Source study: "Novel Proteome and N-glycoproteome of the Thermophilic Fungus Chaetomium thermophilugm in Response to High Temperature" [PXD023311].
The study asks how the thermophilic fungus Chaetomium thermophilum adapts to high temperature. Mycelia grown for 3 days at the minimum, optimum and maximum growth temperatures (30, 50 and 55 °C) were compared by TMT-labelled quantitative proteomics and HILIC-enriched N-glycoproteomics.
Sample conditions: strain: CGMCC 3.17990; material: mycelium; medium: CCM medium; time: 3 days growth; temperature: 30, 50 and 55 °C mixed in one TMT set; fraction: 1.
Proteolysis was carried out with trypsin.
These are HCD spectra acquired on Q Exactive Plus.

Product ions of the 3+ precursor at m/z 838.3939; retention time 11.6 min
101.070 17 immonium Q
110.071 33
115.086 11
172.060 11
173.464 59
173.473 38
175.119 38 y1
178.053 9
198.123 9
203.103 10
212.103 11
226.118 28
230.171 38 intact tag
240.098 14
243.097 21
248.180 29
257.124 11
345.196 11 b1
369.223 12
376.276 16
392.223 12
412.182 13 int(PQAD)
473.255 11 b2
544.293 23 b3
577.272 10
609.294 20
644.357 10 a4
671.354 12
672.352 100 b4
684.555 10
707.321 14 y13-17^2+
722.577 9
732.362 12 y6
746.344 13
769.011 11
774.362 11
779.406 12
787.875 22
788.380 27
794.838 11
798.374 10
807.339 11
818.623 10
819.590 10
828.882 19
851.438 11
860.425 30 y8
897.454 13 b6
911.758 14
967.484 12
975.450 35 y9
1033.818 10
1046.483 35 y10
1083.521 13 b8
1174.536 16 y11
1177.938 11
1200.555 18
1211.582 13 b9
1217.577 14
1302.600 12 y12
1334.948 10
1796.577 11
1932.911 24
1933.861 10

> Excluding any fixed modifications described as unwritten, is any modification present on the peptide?
Yes. Reportable: a TMT 6/10/11-plex tag on the N-terminus and deamidation on N13.

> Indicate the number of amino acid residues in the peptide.
21 amino acid residues.

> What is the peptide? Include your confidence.
(tmt)-DQAQPQADQQQAN(deam)GAAQQTER [high]

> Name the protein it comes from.
Putative chromatin structure remodeling complex protein (CTHT_0037900, G0S882, Chaetomium thermophilum), residues 461 to 481.